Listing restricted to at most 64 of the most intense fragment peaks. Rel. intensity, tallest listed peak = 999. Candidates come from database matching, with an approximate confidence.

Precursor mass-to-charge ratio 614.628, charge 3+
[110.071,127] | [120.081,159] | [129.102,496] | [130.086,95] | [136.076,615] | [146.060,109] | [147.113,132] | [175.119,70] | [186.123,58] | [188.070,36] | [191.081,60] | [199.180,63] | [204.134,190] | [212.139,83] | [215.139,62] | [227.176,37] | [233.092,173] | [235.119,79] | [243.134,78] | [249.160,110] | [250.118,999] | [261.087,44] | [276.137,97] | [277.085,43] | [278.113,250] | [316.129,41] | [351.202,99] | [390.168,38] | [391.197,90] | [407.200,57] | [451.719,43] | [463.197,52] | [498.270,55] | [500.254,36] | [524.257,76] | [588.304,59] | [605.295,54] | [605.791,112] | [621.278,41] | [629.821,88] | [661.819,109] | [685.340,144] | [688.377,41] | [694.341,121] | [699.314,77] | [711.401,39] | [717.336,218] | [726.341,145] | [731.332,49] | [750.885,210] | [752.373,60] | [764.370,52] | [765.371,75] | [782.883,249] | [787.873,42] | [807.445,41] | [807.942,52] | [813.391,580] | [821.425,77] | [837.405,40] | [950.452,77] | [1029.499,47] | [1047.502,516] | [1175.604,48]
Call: NYIEM(ox)KPHPW(diox)FFGK
Confidence: 90%
Alternatives: nothing close
Calculated mass: 1840.8607 Da
Cleavages seen: 11 of 13
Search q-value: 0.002
Measured neutral mass: 1840.862 Da
Stretches of unproven order: N1-Y2, P9-W10
Peak assignments:
250.118 → a(2)+
136.076 → imm Y
813.391 → y(6)+
1047.502 → y(8)+
129.102 → y(1)-H2O+
278.113 → b(2)+
782.883 → y(12)++
717.336 → y(11)-H2O++
750.885 → y(12)-CH4SO++
204.134 → y(2)+
120.081 → imm F
726.341 → y(11)++
147.113 → y(1)+
110.071 → imm H
694.341 → y(11)-CH4SO++
661.819 → y(10)++
351.202 → y(3)+
276.137 → M(ox)K internal
130.086 → y(1)-NH3+
391.197 → b(3)+
629.821 → y(10)-CH4SO++
235.119 → PH internal
243.134 → IE internal
699.314 → y(5)-NH3+
950.452 → y(7)+
524.257 → y(8)++
215.139 → IE-CO internal
588.304 → y(9)++
186.123 → y(2)-H2O+
407.200 → y(6)++
498.270 → y(4)+
463.197 → PW(diox)F internal
1175.604 → y(9)+
261.087 → b(2)-NH3+
277.085 → EM(ox) internal
316.129 → PW(diox) internal
390.168 → IEM(ox) internal

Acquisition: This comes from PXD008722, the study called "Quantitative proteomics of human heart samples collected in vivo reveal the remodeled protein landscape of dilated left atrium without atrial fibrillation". Sample: Homo sapiens. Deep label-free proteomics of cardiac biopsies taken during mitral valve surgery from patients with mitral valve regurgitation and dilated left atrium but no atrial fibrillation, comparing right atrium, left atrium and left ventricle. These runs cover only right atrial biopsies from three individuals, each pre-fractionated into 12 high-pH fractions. The sample: material: right atrium biopsy; clinical group: mitral valve regurgitation; fraction: 6. The protein sample was treated with trypsin for digestion. Measured on Q Exactive (HCD).